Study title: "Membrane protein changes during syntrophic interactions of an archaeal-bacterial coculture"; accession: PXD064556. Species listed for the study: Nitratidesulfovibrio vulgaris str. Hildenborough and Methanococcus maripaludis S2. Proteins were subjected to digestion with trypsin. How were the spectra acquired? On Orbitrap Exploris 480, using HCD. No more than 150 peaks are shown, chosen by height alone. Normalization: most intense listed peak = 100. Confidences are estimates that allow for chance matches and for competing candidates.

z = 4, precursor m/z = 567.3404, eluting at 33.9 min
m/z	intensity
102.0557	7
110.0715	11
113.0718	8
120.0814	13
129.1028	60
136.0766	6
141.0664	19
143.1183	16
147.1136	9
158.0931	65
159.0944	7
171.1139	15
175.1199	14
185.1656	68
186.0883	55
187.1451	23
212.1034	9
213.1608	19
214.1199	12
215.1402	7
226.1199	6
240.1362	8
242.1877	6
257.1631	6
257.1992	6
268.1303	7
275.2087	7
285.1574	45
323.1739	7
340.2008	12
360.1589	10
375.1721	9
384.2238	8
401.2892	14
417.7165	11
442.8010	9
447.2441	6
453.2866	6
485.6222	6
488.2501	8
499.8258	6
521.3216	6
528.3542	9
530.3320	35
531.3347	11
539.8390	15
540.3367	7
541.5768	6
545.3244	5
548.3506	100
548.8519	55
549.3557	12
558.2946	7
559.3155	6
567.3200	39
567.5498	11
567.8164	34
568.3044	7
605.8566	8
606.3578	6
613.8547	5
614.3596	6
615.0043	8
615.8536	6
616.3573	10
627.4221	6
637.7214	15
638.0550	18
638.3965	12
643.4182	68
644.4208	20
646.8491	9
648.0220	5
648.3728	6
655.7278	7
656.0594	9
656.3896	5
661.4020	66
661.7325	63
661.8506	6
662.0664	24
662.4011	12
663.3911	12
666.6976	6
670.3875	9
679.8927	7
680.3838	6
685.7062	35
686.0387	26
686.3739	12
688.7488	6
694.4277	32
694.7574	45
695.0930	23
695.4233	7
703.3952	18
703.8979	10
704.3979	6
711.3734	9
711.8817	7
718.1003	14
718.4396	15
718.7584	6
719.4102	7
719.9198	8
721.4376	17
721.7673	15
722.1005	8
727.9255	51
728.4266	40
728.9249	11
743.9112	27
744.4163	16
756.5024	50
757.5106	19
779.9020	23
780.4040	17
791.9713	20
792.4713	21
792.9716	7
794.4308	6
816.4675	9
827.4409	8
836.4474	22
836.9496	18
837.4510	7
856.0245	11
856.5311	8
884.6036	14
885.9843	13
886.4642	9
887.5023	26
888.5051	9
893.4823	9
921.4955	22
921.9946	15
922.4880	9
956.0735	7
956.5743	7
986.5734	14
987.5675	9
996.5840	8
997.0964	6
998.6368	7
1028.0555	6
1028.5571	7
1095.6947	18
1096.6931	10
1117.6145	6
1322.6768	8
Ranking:
- NAVASLKKPFDPNKLLEIIR | 99%
PTMs: none
Calculated monoisotopic mass: 2265.3209 Da
Mass error: +5.1 ppm
Backbone bonds with an ion: 15 of 19
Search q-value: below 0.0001
Protein's organism: Nitratidesulfovibrio vulgaris
Order taken from the database: S5-L6, P9-D11
Assignments:
175.12 y1
401.29 y3
530.33 y4
643.42 y5
756.50 y6
884.60 y7
442.80 y7²⁺
998.64 y8
499.83 y8²⁺
1095.69 y9
548.35 y9²⁺
727.93 y12²⁺
485.62 y12³⁺
791.97 y13²⁺
856.02 y14²⁺
956.07 y16²⁺
637.72 y16³⁺
661.40 y17³⁺
694.43 y18³⁺
718.10 y19³⁺
186.09 b2
285.16 b3
539.84 y9-NH3²⁺
670.39 y11-H2O²⁺
719.41 y12-NH3²⁺
268.13 b3-NH3
158.09 a2
257.16 a3
143.12 internal AV-CO
171.11 internal AV
212.10 internal PN
242.19 internal LK
257.20 internal KK
340.20 internal PNK
360.16 internal PFD
453.29 internal PNKL
488.25 internal KPFD
102.06 imm E
120.08 imm F
159.09 a2 M+1
531.33 y4 M+1
540.34 y9-NH3²⁺ M+1
548.85 y9²⁺ M+1
549.36 y9²⁺ M+2
638.06 y16³⁺ M+1
644.42 y5 M+1
661.73 y17³⁺ M+1
662.07 y17³⁺ M+2
662.40 y17³⁺ M+3
694.76 y18³⁺ M+1
695.09 y18³⁺ M+2
695.42 y18³⁺ M+3
718.44 y19³⁺ M+1
728.43 y12²⁺ M+1
728.92 y12²⁺ M+2
757.51 y6 M+1
792.47 y13²⁺ M+1
792.97 y13²⁺ M+2
856.53 y14²⁺ M+1
956.57 y16²⁺ M+1
1096.69 y9 M+1